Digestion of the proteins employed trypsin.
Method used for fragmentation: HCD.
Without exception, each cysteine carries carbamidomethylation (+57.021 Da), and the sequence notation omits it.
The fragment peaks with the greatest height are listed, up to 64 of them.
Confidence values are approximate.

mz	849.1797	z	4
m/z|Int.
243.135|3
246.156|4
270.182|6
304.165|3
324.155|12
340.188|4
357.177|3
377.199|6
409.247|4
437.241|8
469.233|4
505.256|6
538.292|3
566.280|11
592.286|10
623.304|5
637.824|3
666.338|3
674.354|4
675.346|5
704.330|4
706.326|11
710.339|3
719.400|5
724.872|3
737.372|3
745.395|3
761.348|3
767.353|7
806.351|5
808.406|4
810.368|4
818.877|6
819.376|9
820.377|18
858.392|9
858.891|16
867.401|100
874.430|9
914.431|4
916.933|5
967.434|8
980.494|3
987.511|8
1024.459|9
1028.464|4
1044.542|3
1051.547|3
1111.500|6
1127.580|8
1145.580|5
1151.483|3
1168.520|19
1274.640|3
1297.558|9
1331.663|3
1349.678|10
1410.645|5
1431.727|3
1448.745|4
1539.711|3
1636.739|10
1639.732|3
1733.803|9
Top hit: AVLDQFAELGTFGVLVPPELEGSGFNNSQMAR (prob. 0.99)
PTMs: none
Molecular formula: C151H233N39O48S
Mass error: +5.5 ppm
Explained intensity: 85%
Bond coverage: 24 of 31
Neutral mass: 3392.690 Da
What each peak is: 246.156 y2, 377.199 y3, 505.256 y4, 592.286 y5, 706.326 y6, 820.377 y7, 967.434 y8, 1024.459 y9, 1111.500 y10, 1168.520 y11, 1297.558 y12, 1410.645 y13, 1539.711 y14, 1636.739 y15, 818.877 y15^2+, 1733.803 y16, 867.401 y16^2+, 916.933 y17^2+, 674.354 b6, 745.395 b7, 874.430 b8, 987.511 b9, 1044.542 b10, 1145.580 b11, 1349.678 b13, 1448.745 b14, 1151.483 y11-NH3, 761.348 y14-H2O^2+, 810.368 y15-NH3^2+, 858.392 y16-H2O^2+, 858.891 y16-NH3^2+, 1127.580 b11-H2O, 1274.640 b12-H2O, 1331.663 b13-H2O, 1431.727 b14-NH3, 243.135 EL internal, 270.182 GVL internal, 304.165 FGV internal, 324.155 PPE internal, 340.188 PEL internal, 357.177 LDQ internal, 437.241 PPEL internal, 469.233 PELE internal, 566.280 PPELE internal, 623.304 PPELEG internal, 819.376 y15^2+ isotope